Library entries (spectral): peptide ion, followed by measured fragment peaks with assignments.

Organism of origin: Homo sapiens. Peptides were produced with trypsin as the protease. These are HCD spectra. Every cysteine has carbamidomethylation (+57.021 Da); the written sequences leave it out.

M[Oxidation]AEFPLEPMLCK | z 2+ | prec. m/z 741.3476
110.072 4
118.458 3
120.081 21 imm F
126.055 4
127.087 12
129.103 12 y1-H2O
130.087 5 y1-NH3
136.076 11
145.061 3
147.113 5 y1
155.081 13 b2-CH4SO
159.092 22
167.056 24
175.119 6
183.150 4 int PL-CO
191.085 27 a2
211.144 4 int PL
212.102 4
219.079 70 b2
223.108 3
225.043 11
239.095 15
256.092 5
260.088 5
281.050 4
284.124 11 b3-CH4SO
299.062 97
299.095 5
307.144 14 y2
340.190 4
344.976 11
348.122 69 b3
355.070 15
359.028 45
415.037 29
418.174 4
420.229 4 y3
429.089 4
431.191 4 b4-CH4SO
487.262 3
494.256 14 y8^2
495.190 13 b4
502.208 3
591.306 3
597.740 5
620.264 5
622.799 4
648.322 62 y5
681.358 4
722.577 4
731.392 4
736.377 3
777.359 6 y6
809.363 6
814.420 4
829.416 5
864.432 3
868.419 4
890.436 5 y7
913.458 4
987.499 100 y8
1086.947 4
1134.567 28 y9
1263.598 12 y10
Probability: 0.99

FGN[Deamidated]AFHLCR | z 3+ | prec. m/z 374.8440
84.081 4
86.097 9 imm L/I
91.058 4
93.055 2
103.055 4
110.072 9 imm H
112.087 2 imm R-NH3
114.092 2
120.081 100 imm F
127.050 2
129.102 8
130.087 1
136.076 2
147.113 12
172.071 1
173.056 3 int GN[Deamidated]
175.119 9 y1
177.101 4 a2
191.118 3
201.124 1
205.098 2 b2
216.099 2
228.135 4
228.160 6
229.163 12
244.092 6 int GN[Deamidated]A
251.150 1 int HL
260.198 2
261.155 6
286.012 2
287.007 4
293.149 15 y4^2
335.149 6 y2
345.157 2
356.071 7
356.226 8
357.067 6
357.223 5
358.067 13
359.066 6
366.685 7 y5^2
402.202 8 y6^2
446.732 2
448.233 16 y3
459.716 5 y7^2
488.226 16 y8^2
528.225 2
568.268 1 y4-NH3
585.291 18 y4
732.357 6 y5
803.410 2
Probability: 0.99